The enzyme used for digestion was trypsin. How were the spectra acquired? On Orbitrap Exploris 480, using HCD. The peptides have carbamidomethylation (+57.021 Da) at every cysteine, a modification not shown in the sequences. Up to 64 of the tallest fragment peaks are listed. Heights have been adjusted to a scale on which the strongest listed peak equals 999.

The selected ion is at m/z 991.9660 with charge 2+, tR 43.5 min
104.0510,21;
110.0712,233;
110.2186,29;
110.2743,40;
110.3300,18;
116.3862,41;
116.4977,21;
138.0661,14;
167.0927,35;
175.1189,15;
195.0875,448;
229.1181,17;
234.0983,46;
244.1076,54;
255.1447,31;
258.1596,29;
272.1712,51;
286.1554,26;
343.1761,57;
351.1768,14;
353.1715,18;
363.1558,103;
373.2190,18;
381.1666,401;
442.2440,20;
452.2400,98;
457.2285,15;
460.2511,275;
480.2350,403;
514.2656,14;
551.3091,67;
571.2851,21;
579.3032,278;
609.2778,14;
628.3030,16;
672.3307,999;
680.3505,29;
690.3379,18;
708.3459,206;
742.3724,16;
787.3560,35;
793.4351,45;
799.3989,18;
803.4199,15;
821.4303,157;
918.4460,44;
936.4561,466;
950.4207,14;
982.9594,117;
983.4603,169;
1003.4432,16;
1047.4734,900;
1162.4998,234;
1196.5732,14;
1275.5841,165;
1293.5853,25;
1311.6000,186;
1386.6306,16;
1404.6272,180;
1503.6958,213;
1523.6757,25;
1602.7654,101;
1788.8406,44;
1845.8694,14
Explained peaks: y1 +R 175.1189 | y2 +P 272.1712 | y3 +T 373.2190 | y4 +S 460.2511 | y6 +PD 672.3307 | y7 +D 787.3560 | y8 +Y 950.4207 | y9 +P 1047.4734 | y10 +D 1162.4998 | y11 +L 1275.5841 | y12 +E 1404.6272 | y13 +V 1503.6958 | y14 +V 1602.7654 | y15 +W 1788.8406 | y16 +G 1845.8694 | b2 +HG 195.0875 | b3 +W 381.1666 | b4 +V 480.2350 | b5 +V 579.3032 | b6 +E 708.3459 | b7 +L 821.4303 | b8 +D 936.4561 | b10 +PY 1196.5732 | b11 +D 1311.6000 | b13 +PD 1523.6757 | y2-NH3 255.1447 | y4-H2O 442.2440 | b3-H2O 363.1558 | b6-H2O 690.3379 | b7-H2O 803.4199 | b8-H2O 918.4460 | b11-H2O 1293.5853 | a2 167.0927 | a3 353.1715 | a4 452.2400 | a5 551.3091 | a6 680.3505 | a7 793.4351 | precursor-H2O++ 982.9594 | precursor-NH3++ 983.4603 | VE internal 229.1181 | GW internal 244.1076 | WV-CO internal 258.1596 | WV internal 286.1554 | GWV internal 343.1761 | VELD internal 457.2285 | WVVE internal 514.2656 | Imm-H 110.0712
Proposed sequence: HGWVVELDPYDPDSTPR
P(correct): 99%
Runners-up: n/a
Mods: none | Calculated monoisotopic mass: 1981.9170 Da | Explained intensity: 95% | Bond coverage: 15 of 16 | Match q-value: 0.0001 | Stretches of unproven order: P12-D13